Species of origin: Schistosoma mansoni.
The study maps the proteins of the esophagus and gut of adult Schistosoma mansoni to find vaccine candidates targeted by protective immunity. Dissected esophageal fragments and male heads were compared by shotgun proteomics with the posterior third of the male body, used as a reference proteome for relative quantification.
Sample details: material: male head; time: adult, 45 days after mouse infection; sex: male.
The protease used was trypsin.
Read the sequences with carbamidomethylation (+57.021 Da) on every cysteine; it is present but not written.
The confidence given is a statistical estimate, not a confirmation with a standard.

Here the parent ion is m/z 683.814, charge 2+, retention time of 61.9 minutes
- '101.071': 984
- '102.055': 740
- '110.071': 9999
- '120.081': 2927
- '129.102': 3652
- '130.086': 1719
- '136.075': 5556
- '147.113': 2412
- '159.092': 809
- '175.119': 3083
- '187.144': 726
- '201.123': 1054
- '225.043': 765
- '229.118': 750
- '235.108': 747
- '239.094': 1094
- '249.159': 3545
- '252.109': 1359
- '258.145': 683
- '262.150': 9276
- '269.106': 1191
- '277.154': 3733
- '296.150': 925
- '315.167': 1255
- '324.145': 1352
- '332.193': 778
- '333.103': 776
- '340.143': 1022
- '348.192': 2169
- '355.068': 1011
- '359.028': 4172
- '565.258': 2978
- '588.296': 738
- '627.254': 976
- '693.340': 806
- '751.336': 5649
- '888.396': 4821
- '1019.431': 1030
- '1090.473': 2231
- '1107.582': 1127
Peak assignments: {"Imm-H": 110.071, "Imm-Y": 136.075, "Imm-W": 159.092, "y(1)": 175.119, "internal YA": 235.108, "a(2)": 249.159, "y(2)": 262.150, "internal MH": 269.106, "b(2)": 277.154, "internal HW-CO": 296.150, "internal HW": 324.145, "internal AMH": 340.143, "b(3)": 348.192, "y(5)": 565.258, "y(6)": 751.336, "y(7)": 888.396, "y(8)": 1019.431, "y(9)": 1090.473}
First choice: IYAMHWSTDSR (prob. 0.99)
PTMs: none
Monoisotopic mass: 1365.6136 Da
Matched intensity: 66%
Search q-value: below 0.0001
Precursor neutral mass: 1365.613 Da